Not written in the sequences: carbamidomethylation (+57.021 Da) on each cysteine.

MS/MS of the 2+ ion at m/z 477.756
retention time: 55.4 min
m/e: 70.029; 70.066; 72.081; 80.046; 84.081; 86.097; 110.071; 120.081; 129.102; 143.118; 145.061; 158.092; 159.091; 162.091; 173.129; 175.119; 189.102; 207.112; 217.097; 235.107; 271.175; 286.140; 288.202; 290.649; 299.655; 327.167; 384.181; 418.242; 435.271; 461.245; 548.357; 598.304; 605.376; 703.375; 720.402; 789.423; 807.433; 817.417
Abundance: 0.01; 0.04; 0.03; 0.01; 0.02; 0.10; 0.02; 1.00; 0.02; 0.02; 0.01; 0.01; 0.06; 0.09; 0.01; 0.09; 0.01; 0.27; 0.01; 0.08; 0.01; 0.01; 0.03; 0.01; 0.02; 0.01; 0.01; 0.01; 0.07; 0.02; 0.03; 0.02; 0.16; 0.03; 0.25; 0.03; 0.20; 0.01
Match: FSDGLFLR 0.99
Backbone bonds with an ion: 7 of 7
Observed mass: 953.497 Da
Identified fragments:
imm. L/I 86.097
imm. F 120.081
y1-NH3 158.092
y1 175.119
a2 207.112
b2-H2O 217.097
b2 235.107
y2-NH3 271.175
internal DGL 286.140
y2 288.202
y3-NH3 418.242
y3 435.271
y4 548.357
y5 605.376
y6-NH3 703.375
y6 720.402
y7-H2O 789.423
y7 807.433

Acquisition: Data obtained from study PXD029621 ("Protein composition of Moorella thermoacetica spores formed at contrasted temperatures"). Sample source (organism): Moorella thermoacetica ATCC 39073. Sample details: strain: ATCC 39073; material: spores; treatment: sporulation at 55 °C; medium: meat liver agar; extract: total spore protein extract. Proteolysis: trypsin. Peptides were fragmented with HCD and the spectra were recorded on Exactive Plus.